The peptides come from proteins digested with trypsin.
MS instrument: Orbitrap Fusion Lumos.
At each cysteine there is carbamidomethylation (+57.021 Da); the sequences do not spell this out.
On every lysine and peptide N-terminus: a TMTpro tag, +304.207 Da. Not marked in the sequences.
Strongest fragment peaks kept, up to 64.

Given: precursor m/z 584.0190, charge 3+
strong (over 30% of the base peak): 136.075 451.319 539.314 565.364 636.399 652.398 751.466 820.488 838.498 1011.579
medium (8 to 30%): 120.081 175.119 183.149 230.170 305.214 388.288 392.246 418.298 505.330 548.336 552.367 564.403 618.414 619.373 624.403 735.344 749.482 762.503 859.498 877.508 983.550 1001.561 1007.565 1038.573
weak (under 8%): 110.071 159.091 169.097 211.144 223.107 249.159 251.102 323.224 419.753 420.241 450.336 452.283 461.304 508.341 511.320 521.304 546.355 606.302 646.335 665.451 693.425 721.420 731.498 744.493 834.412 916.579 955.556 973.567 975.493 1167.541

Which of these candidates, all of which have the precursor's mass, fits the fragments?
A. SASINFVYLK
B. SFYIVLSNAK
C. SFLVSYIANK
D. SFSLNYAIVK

Option C: SFLVSYIANK.

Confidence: 0.99
Interpreted peaks: 120.081 F immonium; 136.075 Y immonium; 223.107 int. SY-CO; 251.102 int. SY; 305.214 whole tag; 392.246 b1; 451.319 y1; 511.320 a2; 521.304 b2-H2O; 539.314 b2; 548.336 y2-NH3; 565.364 y2; 619.373 y3-NH3; 624.403 a3; 636.399 y3; 652.398 b3; 749.482 y4; 751.466 b4; 820.488 b5-H2O; 838.498 b5; 973.567 a6; 983.550 b6-H2O; 1001.561 b6